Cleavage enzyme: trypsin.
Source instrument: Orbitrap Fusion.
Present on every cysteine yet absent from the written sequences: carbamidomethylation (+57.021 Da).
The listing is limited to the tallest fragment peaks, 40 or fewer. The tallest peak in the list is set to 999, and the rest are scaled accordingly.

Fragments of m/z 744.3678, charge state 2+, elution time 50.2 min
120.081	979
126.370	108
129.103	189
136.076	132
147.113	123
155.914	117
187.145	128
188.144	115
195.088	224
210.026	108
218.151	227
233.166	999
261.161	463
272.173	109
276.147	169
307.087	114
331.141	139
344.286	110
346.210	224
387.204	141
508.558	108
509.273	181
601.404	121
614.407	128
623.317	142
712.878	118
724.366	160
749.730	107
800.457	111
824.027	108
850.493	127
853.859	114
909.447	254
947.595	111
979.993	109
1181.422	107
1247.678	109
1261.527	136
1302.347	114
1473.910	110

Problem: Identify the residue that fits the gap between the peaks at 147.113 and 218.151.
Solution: A gap of 71.038 fits alanine (A), residue mass 71.037.

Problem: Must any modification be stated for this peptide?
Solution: No reportable modification.

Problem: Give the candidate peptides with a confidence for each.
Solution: LFGNFGQTNYGAAK 99%

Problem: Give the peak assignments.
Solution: immonium F (120.081), y1-H2O (129.103), immonium Y (136.076), y1 (147.113), y2 (218.151), a2 (233.166), b2 (261.161), y4 (346.210), y5 (509.273), y6 (623.317), y7 (724.366), y9 (909.447)

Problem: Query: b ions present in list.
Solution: b2.

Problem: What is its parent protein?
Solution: Peroxisomal multifunctional enzyme type 2 (MAV_5146, A0A0H2ZVK0), residues 152 to 165; it is shared, with other genes numbering 1.

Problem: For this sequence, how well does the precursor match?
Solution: Since the calculated m/z is 744.3675, the error works out to +0.4 ppm.